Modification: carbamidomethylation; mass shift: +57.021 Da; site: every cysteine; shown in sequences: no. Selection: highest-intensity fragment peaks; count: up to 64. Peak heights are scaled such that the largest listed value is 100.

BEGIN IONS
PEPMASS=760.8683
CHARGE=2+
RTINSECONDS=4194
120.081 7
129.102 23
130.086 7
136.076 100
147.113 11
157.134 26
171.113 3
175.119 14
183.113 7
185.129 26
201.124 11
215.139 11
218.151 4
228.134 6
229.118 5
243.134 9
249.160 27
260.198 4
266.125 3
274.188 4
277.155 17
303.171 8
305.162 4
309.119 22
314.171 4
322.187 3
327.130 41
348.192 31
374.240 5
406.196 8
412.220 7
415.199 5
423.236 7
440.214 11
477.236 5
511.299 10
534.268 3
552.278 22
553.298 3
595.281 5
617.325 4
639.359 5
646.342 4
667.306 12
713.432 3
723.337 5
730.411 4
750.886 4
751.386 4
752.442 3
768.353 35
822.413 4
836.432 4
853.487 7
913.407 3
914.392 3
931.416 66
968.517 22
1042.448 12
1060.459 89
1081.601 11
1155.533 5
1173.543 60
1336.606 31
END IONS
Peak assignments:
mz,ion
136.076,immonium Y
1060.459,y8
931.416,y7
1173.543,y9
768.353,y6
348.192,b3
1336.606,y10
249.160,int LY-CO
185.129,b2
157.134,a2
552.278,y4
277.155,int LY
175.119,y1
667.306,y5
1042.448,y8-H2O
215.139,int LQ[Deamidated]-CO
243.134,int LQ[Deamidated]
406.196,int YLQ[Deamidated]
120.081,immonium F
423.236,y3
1155.533,y9-H2O
305.162,y2-NH3
322.187,y2
534.268,y4-H2O
914.392,y7-NH3
913.407,y7-H2O
Best hit: ALYLQ[Deamidated]YTDETFR (99%)
Modifications: deamidation on Q5 | Chemical formula: C70H101N15O23 | Error: +1.7 ppm | Protein: Ceruloplasmin (CP, P00450) | Taxon: Homo sapiens | Stretches of unproven order: A1-L2

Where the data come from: Organism: Homo sapiens. The protease used was trypsin. The technique used to fragment the peptides was HCD.